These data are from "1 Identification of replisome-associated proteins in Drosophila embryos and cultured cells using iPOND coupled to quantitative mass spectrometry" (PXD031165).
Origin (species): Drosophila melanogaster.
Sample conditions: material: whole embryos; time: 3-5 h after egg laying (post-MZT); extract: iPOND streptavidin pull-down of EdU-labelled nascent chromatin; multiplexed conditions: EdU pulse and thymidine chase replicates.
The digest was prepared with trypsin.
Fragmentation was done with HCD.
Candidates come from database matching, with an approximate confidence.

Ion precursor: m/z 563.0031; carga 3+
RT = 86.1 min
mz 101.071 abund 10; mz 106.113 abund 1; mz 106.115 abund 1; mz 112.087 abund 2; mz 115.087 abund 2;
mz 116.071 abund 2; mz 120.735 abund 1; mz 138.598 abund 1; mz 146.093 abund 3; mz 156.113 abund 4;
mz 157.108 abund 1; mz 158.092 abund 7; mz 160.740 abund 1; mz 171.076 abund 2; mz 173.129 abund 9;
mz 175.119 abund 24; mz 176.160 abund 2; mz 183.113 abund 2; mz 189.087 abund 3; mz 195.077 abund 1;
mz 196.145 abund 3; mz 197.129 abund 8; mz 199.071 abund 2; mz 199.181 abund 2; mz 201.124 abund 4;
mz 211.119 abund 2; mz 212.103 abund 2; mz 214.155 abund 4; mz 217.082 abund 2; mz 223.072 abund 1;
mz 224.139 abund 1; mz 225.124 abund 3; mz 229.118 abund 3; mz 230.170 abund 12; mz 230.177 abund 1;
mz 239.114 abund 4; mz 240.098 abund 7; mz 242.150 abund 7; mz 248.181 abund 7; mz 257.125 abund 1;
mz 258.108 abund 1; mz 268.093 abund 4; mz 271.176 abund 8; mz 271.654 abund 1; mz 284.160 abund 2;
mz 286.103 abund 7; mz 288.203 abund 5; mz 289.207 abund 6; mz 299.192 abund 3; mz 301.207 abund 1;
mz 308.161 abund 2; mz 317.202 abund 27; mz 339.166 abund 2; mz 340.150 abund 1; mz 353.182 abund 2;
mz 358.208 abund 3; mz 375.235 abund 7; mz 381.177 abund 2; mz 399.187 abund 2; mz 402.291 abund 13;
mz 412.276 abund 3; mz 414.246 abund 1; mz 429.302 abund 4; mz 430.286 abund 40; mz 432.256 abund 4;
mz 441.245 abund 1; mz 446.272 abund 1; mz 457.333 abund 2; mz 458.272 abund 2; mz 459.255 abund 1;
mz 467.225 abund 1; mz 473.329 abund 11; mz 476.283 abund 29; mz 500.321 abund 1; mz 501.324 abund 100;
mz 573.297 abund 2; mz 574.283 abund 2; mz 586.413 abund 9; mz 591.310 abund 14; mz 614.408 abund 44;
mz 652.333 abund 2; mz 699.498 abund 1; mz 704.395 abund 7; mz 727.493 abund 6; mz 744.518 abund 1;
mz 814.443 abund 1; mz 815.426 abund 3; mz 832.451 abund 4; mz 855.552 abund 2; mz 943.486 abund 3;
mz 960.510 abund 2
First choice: [+229.1629]-SIAILQQIDTSIR (99%)
Modifications: a TMT 6/10/11-plex tag on the N-terminus
Calculated mass: 1685.9879 Da
Explained intensity: 80%
Cleavage: one end was not made by the enzyme
Residues the ladder does not order: none
Assignments:
501.324	b3
614.408	b4
430.286	b2
476.283	y4
317.202	b1
175.119	y1
591.310	y5
402.291	a2
230.170	whole tag
473.329	a3
101.071	imm. Q
586.413	a4
173.129	internal SI-CO
271.176	y2-NH3
704.395	y6
158.092	y1-NH3
375.235	y3
242.150	internal LQ
727.493	b5
289.207	a1
288.203	y2
214.155	internal LQ-CO
832.451	y7
201.124	internal SI
189.087	internal TS
412.276	b2-H2O
358.208	y3-NH3
815.426	y7-NH3
229.118	internal ID
943.486	y8-NH3
199.071	internal DT-H2O
217.082	internal DT
171.076	internal TS-H2O
960.510	y8
855.552	b6
458.272	y4-H2O
574.283	y5-NH3
183.113	internal SI-H2O
573.297	y5-H2O
112.087	imm. R-NH3
699.498	a5
257.125	internal QQ
157.108	y1-H2O
459.255	y4-NH3
814.443	y7-H2O